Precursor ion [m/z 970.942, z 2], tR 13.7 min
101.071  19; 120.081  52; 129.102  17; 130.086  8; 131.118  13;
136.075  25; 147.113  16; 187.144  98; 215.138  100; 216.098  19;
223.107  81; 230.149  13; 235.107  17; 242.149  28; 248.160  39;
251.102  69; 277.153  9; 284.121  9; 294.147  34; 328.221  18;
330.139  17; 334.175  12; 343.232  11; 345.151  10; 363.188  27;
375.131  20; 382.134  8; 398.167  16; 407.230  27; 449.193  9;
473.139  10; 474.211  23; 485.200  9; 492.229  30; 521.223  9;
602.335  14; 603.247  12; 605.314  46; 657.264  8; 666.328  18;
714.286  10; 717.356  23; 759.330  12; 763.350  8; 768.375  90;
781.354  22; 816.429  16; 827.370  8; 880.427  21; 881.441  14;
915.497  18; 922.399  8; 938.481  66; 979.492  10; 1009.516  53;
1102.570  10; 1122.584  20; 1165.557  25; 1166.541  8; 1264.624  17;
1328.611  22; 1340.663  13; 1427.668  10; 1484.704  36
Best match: SYFSQYGEVVDC(+57.02)VIM(+15.99)K
Conf.: firm, 99%
Other candidates: none close
Theoretical neutral mass: 1939.8696 Da
Intensity explained: 40%
Bonds covered: 12 of 15
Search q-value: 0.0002
Precursor neutral mass: 1939.869 Da
Annotation:
101.071  Q immonium
120.081  F immonium
129.102  y1-H2O
130.086  y1-NH3
136.075  Y immonium
147.113  y1
223.107  a2
230.149  y2-CH4SO
251.102  b2
294.147  y2
343.232  y3-CH4SO
375.131  internal-VDC(+57.02)
398.167  b3
407.230  y3
485.200  b4
602.335  y5-CH4SO
666.328  y5
717.356  y6-CH4SO
763.350  y6-H2O
781.354  y6
816.429  y7-CH4SO
880.427  y7
915.497  y8-CH4SO
979.492  y8
1165.557  y10
1264.624  y11-CH4SO
1328.611  y11

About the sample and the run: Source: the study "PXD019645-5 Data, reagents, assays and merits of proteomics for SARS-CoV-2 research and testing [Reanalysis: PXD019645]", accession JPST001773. Digestion protease: trypsin. Data acquired on Orbitrap Fusion Lumos.